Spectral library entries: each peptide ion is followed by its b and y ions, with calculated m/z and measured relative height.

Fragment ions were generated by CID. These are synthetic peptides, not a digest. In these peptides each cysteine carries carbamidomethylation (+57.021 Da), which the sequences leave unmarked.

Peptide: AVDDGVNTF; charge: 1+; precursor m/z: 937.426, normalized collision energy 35
(381.177) 50 "y3"
(401.167) 50 "b4"
(458.188) 170 "b5"
(480.245) 20 "y4"
(537.267) 70 "y5"
(557.257) 660 "b6"
(652.294) 100 "y6"
(671.299) 340 "b7"
(767.321) 210 "y7"
(772.347) 1000 "b8"
(866.389) 10 "y8"

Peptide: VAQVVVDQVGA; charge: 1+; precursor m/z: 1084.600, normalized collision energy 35
(398.240) 10 "b4"
(497.308) 30 "b5"
(596.377) 50 "b6"
(687.367) 10 "y7"
(711.404) 40 "b7"
(839.462) 240 "b8"
(938.531) 1000 "b9"
(995.552) 150 "b10"

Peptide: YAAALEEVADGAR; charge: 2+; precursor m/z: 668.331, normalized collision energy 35
(235.108) 150 "b2"
(246.156) 30 "y2"
(303.178) 260 "y3"
(306.145) 180 "b3"
(377.182) 160 "b4"
(418.204) 500 "y4"
(480.243) 30 "y9++"
(489.242) 570 "y5"
(490.266) 420 "b5"
(551.280) 150 "y11++"
(586.799) 20 "y12++"
(588.310) 320 "y6"
(619.309) 250 "b6"
(717.353) 440 "y7"
(748.351) 190 "b7"
(846.395) 1000 "y8"
(847.420) 690 "b8"
(918.457) 370 "b9"
(959.479) 590 "y9"
(1030.516) 230 "y10"
(1033.484) 190 "b10"
(1090.505) 50 "b11"
(1101.553) 230 "y11"
(1161.542) 160 "b12"

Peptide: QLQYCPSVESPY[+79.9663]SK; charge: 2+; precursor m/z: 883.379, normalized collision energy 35
(370.208) 30 "b3"
(477.174) 20 "y3"
(533.272) 120 "b4"
(537.231) 10 "y9++"
(574.227) 330 "y4"
(617.247) 30 "y10++"
(661.259) 380 "y5"
(693.302) 80 "b5"
(698.778) 60 "y11++"
(762.807) 80 "y12++"
(790.355) 120 "b6"
(819.349) 40 "y13++"
(889.370) 20 "y7"
(976.456) 110 "b8"
(1073.455) 1000 "y9"
(1105.498) 100 "b9"
(1192.530) 90 "b10"
(1233.486) 210 "y10"
(1396.549) 180 "y11"

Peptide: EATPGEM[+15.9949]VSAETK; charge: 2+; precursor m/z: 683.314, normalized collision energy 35
(248.160) 20 "y2"
(302.135) 30 "b3"
(377.203) 10 "y3"
(448.240) 30 "y4"
(532.750) 1000 "y10++"
(535.272) 80 "y5"
(583.274) 240 "y11++"
(634.341) 40 "y6"
(781.376) 60 "y7"
(831.355) 10 "b8"
(910.419) 10 "y8"
(918.387) 10 "b9"
(967.440) 20 "y9"
(989.424) 20 "b10"
(1064.493) 280 "y10"
(1118.467) 20 "b11"
(1165.541) 20 "y11"
(1219.515) 20 "b12"

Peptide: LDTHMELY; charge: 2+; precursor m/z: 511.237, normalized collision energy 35
(182.081) 420 "y1"
(229.118) 30 "b2"
(295.165) 160 "y2"
(330.166) 40 "b3"
(346.657) 20 "y5++"
(364.158) 20 "b6++"
(397.181) 10 "y6++"
(420.700) 160 "b7++"
(424.208) 10 "y3"
(467.225) 40 "b4"
(555.248) 20 "y4"
(598.265) 40 "b5"
(692.307) 70 "y5"
(727.308) 300 "b6"
(793.355) 60 "y6"
(840.392) 1000 "b7"
(908.382) 20 "y7"

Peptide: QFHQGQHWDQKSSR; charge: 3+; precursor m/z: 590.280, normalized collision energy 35
(303.172) 200 "y5++"
(349.183) 133 "y3"
(453.725) 400 "y7++"
(477.278) 67 "y4"
(522.255) 200 "y8++"
(525.239) 133 "b8++"
(605.337) 400 "y5"
(614.794) 600 "y10++"
(646.781) 67 "b10++"
(678.824) 267 "y11++"
(720.363) 200 "y6"
(747.353) 1000 "y12++"
(906.443) 133 "y7"

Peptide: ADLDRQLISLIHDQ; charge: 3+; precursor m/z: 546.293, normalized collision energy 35
(187.071) 59 "b2"
(262.103) 29 "y2"
(300.155) 29 "b3"
(356.685) 88 "y6++"
(399.162) 118 "y3"
(406.717) 382 "b7++"
(413.227) 177 "y7++"
(415.182) 88 "b4"
(463.259) 1000 "b8++"
(469.769) 177 "y8++"
(506.775) 147 "b9++"
(512.246) 706 "y4"
(563.317) 265 "b10++"
(571.283) 29 "b5"
(619.859) 59 "b11++"
(625.330) 206 "y5"
(669.362) 147 "y11++"
(688.388) 118 "b12++"
(699.342) 177 "b6"
(712.362) 1000 "y6"
(725.904) 265 "y12++"
(745.902) 118 "b13++"
(783.418) 206 "y13++"
(812.426) 235 "b7"
(825.446) 177 "y7"
(925.510) 59 "b8"
(1012.542) 29 "b9"

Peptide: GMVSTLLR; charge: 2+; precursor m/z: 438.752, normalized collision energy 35
(175.119) 70 "y1"
(189.069) 340 "b2"
(288.138) 500 "b3"
(344.721) 170 "y6++"
(375.170) 120 "b4"
(401.287) 150 "y3"
(410.241) 50 "y7++"
(476.217) 50 "b5"
(502.335) 210 "y4"
(589.301) 1000 "b6"
(688.435) 780 "y6"
(702.385) 80 "b7"

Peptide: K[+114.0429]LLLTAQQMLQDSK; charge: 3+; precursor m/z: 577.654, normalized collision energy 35
(234.145) 180 "y2"
(235.160) 20 "b3++"
(239.119) 10 "y4++"
(295.661) 30 "y5++"
(342.226) 20 "b5++"
(349.172) 450 "y3"
(356.229) 160 "b2"
(361.181) 100 "y6++"
(377.745) 150 "b6++"
(425.210) 270 "y7++"
(441.774) 520 "b7++"
(469.313) 210 "b3"
(477.230) 560 "y4"
(489.240) 460 "y8++"
(505.803) 870 "b8++"
(524.758) 230 "y9++"
(571.324) 30 "b9++"
(582.397) 140 "b4"
(590.314) 1000 "y5"
(627.866) 370 "b10++"
(631.824) 140 "y11++"
(683.445) 400 "b5"
(688.366) 150 "y12++"
(691.895) 420 "b11++"
(721.355) 960 "y6"
(744.908) 30 "y13++"
(749.408) 350 "b12++"
(754.482) 420 "b6"
(792.924) 190 "b13++"
(849.413) 590 "y7"
(882.541) 210 "b7"
(977.472) 80 "y8"
(1010.599) 80 "b8"
(1141.640) 20 "b9"

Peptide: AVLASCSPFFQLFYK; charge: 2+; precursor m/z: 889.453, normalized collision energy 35
(284.197) 80 "b3"
(310.176) 130 "y2"
(355.234) 110 "b4"
(442.266) 100 "b5"
(457.245) 230 "y3"
(570.329) 240 "y4"
(602.297) 100 "b6"
(668.823) 20 "y10++"
(689.329) 160 "b7"
(698.387) 220 "y5"
(712.339) 50 "y11++"
(747.858) 100 "y12++"
(786.381) 10 "b8"
(804.400) 730 "y13++"
(845.456) 160 "y6"
(933.450) 50 "b9"
(992.524) 50 "y7"
(1080.518) 100 "b10"
(1089.577) 1000 "y8"
(1176.609) 760 "y9"
(1208.577) 140 "b11"
(1321.661) 190 "b12"
(1336.639) 380 "y10"
(1423.672) 510 "y11"
(1468.729) 160 "b13"
(1494.709) 170 "y12"
(1607.793) 20 "y13"
(1631.793) 100 "b14"

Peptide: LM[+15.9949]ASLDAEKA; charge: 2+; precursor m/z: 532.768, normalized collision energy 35
(218.150) 50 "y2"
(261.127) 180 "b2"
(332.164) 80 "b3"
(347.193) 30 "y3"
(402.709) 20 "y8++"
(418.230) 120 "y4"
(419.196) 70 "b4"
(476.226) 120 "y9++"
(488.244) 60 "b9++"
(646.341) 90 "y6"
(647.307) 100 "b6"
(718.344) 20 "b7"
(733.373) 250 "y7"
(804.410) 1000 "y8"
(847.387) 140 "b8"
(951.445) 70 "y9"